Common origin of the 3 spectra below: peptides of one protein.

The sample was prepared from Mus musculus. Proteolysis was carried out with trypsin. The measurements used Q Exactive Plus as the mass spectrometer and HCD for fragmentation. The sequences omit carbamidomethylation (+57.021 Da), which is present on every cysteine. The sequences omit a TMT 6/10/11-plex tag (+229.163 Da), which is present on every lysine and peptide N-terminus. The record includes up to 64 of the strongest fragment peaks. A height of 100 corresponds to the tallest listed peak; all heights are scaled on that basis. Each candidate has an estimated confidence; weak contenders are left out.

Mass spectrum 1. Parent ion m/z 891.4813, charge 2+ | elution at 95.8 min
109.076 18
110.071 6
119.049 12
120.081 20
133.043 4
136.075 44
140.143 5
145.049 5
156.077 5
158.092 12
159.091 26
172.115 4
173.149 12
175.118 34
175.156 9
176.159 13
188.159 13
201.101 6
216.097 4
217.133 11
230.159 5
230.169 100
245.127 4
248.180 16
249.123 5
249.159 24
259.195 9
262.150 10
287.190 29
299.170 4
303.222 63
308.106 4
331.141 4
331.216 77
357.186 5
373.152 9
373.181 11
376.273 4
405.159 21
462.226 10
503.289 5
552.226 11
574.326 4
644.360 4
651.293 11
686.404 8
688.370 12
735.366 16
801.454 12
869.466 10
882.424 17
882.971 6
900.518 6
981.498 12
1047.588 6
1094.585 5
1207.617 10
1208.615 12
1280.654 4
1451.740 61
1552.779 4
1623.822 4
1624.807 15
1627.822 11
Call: TPFCFVINALSQR
Est. probability: 98%
Identified fragments: 175.118 (y1) | 503.289 (y4) | 574.326 (y5) | 688.370 (y6) | 801.454 (y7) | 900.518 (y8) | 1047.588 (y9) | 1207.617 (y10) | 1451.740 (y12) | 331.216 (b1) | 735.366 (b4) | 882.424 (b5) | 981.498 (b6) | 1094.585 (b7) | 1208.615 (b8) | 158.092 (y1-NH3) | 373.181 (y3-NH3) | 303.222 (a1) | 882.971 (parent-NH3^2) | 216.097 (internal-SQ) | 217.133 (internal-PF-CO) | 245.127 (internal-PF) | 299.170 (internal-INA) | 308.106 (internal-FC) | 405.159 (internal-PFC) | 552.226 (internal-PFCF) | 651.293 (internal-PFCFV) | 120.081 (immonium F) | 133.043 (immonium C(cam)) | 230.169 (tag ion)

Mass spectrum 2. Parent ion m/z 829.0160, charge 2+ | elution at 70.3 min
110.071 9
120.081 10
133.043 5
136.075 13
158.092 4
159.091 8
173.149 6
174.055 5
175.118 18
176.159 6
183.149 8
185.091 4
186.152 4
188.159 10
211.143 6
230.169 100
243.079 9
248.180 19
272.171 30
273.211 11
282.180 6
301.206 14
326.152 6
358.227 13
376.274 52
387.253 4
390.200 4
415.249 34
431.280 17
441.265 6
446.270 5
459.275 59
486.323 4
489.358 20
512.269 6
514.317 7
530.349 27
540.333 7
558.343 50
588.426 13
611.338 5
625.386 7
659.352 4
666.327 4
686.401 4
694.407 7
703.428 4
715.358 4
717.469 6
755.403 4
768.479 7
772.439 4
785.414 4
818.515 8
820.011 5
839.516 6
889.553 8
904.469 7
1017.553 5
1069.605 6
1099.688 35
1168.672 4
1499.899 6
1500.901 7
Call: AGTVPLATEVLK
Est. probability: 99%
Identified fragments: 376.274 (y1) | 489.358 (y2) | 588.426 (y3) | 717.469 (y4) | 818.515 (y5) | 889.553 (y6) | 1099.688 (y8) | 301.206 (b1) | 358.227 (b2) | 459.275 (b3) | 558.343 (b4) | 768.479 (b6) | 839.516 (b7) | 1069.605 (b9) | 1168.672 (b10) | 441.265 (b3-H2O) | 540.333 (b4-H2O) | 273.211 (a1) | 431.280 (a3) | 530.349 (a4) | 820.011 (parent-H2O^2) | 183.149 (internal-PL-CO) | 211.143 (internal-PL) | 282.180 (internal-PLA) | 512.269 (internal-PLATE) | 611.338 (internal-PLATEV) | 230.169 (tag ion)

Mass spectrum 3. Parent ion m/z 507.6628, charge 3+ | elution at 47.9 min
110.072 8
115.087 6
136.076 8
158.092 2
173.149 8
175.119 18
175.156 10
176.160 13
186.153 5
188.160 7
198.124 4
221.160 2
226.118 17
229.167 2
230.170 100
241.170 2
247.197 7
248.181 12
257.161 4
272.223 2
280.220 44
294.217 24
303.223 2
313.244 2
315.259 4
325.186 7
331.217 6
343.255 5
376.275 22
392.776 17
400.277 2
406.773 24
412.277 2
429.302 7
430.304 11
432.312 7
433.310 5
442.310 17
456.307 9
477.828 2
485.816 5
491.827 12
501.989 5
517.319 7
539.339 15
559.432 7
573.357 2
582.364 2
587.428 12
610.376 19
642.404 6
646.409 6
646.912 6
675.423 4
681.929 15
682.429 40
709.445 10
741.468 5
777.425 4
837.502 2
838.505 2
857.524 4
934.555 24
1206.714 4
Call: KPQVAYK
Est. probability: 99%
Identified fragments: 376.275 (y1) | 539.339 (y2) | 610.376 (y3) | 709.445 (y4) | 837.502 (y5) | 934.555 (y6) | 587.428 (b1) | 294.217 (b1^2) | 406.773 (b3^2) | 456.307 (b4^2) | 491.827 (b5^2) | 573.357 (b6^2) | 559.432 (a1) | 501.989 (parent-NH3^3) | 325.186 (internal-PQV) | 136.076 (immonium Y) | 230.170 (tag ion) | 838.505 (y5 13C)

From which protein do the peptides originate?
Pleckstrin homology domain-containing family A member 2 (Plekha2, Q9ERS5).

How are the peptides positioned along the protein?
TPFCFVINALSQR (78-90), AGTVPLATEVLK (119-130), KPQVAYK (141-147).

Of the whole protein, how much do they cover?
32 of 425 residues; coverage 8%.